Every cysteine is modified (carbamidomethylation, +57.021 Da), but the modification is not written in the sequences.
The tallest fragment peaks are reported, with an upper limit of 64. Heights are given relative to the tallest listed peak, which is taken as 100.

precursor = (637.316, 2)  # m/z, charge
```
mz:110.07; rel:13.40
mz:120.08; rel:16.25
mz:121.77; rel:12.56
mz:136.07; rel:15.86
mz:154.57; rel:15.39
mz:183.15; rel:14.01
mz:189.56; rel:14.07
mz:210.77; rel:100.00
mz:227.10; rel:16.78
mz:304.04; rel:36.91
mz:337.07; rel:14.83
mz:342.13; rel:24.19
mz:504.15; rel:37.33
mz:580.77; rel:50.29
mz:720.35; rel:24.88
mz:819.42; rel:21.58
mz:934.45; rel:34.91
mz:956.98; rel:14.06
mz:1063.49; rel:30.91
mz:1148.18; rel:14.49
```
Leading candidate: LPEDVTEDSLR, high
Formula: C53H88N14O22; Calculated mass: 1272.6198 Da; Matched intensity: 38%; Observed mass: 1272.617 Da; Residues the ladder does not order: T6-R11
Ion assignments:
a2 183.15
int PED 342.13
y10++ 580.77
y6 720.35
y7 819.42
y8 934.45
y9 1063.49

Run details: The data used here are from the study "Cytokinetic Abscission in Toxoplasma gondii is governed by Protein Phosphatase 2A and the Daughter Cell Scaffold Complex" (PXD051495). The biological source of the sample is Toxoplasma gondii. Peptides were produced with trypsin as the protease. The measurements were made on Q Exactive HF.